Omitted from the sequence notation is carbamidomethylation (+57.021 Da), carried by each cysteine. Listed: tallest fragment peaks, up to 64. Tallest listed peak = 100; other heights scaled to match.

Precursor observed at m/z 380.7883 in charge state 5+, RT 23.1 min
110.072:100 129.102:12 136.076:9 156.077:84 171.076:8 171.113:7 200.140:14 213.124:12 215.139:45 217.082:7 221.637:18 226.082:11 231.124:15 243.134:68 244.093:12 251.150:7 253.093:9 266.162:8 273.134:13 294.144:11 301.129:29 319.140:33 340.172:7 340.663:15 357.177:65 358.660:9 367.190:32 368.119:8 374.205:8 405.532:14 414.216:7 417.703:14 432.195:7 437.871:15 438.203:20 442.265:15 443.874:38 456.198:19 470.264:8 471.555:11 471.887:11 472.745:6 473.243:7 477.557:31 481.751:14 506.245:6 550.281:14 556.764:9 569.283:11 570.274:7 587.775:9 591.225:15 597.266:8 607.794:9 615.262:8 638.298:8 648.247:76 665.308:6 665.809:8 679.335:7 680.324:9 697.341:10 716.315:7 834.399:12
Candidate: LENITDDHKHQIHYH
Conf.: 0.99
Modified residues: none; Molecular formula: C83H122N26O26; Theoretical neutral mass: 1898.9024 Da; Precursor error: +1.4 ppm; Explained intensity: 67%; From protein: Interferon-induced protein with tetratricopeptide repeats 5 (IFIT5, Q13325); Location: 367-381; Species: Homo sapiens; Neutral mass: 1898.905 Da; Stretches of unproven order: L1-E2
Labelled peaks:
- y1, 156.077
- y2, 319.140
- y3, 456.198
- y4, 569.283
- y5, 697.341
- y6, 834.399
- y6(2+), 417.703
- y7(2+), 481.751
- y8(2+), 550.281
- y8(3+), 367.190
- y9(2+), 607.794
- y9(3+), 405.532
- y10(2+), 665.308
- y10(3+), 443.874
- y11(3+), 477.557
- b2, 243.134
- b3, 357.177
- b4, 470.264
- y2-18, 301.129
- y5-17(2+), 340.663
- a2, 215.139
- a4, 442.265
- internal TD, 217.082
- internal EN-18, 226.082
- internal EN, 244.093
- internal IH, 251.150
- internal DH, 253.093
- internal HK, 266.162
- internal DDH, 368.119
- internal IHY, 414.216
- imm. H, 110.072
- imm. Y, 136.076
- y10(2+) iso1, 665.809

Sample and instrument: The sample material stems from Homo sapiens. Fragment ions were generated by HCD.